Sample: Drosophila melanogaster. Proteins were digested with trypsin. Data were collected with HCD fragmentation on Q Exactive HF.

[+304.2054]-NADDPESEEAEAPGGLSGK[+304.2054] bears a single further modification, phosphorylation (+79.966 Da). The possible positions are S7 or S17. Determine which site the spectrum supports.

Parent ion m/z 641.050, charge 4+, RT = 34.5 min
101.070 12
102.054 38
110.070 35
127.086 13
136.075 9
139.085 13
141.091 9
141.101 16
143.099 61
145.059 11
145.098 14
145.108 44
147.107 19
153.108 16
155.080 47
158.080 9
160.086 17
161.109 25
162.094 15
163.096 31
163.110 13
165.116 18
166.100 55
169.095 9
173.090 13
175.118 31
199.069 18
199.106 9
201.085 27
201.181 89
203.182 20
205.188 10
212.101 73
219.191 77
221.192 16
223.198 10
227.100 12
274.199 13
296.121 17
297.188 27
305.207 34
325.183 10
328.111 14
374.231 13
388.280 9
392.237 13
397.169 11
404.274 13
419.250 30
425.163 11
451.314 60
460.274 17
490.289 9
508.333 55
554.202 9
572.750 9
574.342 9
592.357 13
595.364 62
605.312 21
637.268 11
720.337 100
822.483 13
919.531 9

The position is S7, as in [+304.2054]-NADDPES[+79.9663]EEAEAPGGLSGK[+304.2054]. y7++ at 460.274, y3+ at 595.364 and y6+ at 822.483 will fit S7 but will not fit S17.

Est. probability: 99%
Peak assignments:
- 102.054: E immonium
- 212.101: internal PGG
- 305.207: intact tag
- 325.183: internal PGGL
- 328.111: internal DDP
- 374.231: y5-H2O++
- 419.250: b1+
- 451.314: y1+
- 460.274: y7++
- 490.289: b2+
- 508.333: y2+
- 595.364: y3+
- 605.312: b3+
- 720.337: b4+
- 822.483: y6+
- 919.531: y7+